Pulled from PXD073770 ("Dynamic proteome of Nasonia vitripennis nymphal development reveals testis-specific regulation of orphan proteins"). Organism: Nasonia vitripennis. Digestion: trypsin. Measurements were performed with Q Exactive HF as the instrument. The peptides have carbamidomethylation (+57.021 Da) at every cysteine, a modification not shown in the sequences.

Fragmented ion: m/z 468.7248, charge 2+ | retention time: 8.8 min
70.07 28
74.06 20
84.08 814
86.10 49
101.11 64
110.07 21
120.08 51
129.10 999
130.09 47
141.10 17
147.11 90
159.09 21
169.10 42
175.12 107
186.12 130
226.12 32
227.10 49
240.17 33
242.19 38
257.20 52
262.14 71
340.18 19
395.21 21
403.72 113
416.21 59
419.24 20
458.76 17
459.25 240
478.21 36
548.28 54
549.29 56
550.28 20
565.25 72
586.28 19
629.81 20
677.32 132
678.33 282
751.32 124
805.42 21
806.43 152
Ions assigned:
Imm-K-NH3 84.08
Imm-K 101.11
y1-H2O 129.10
y1-NH3 130.09
y1 147.11
Imm-W 159.09
b2-NH3 169.10
b2 186.12
y2 262.14
y4 478.21
y5 565.25
y6 751.32
Suggested sequence: GKWSSEDK
Certainty: 90%
Explained intensity: 59% | Bond coverage: 5 of 7 | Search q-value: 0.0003 | Residues whose order the peaks leave open: G1-K2, S5-E6
Probable co-eluting peptide: KKEEMLR (2+, m/z 467.26): y1 175.12, b2 257.20, y3 419.24, y4 548.28, y5 677.32, y6 805.42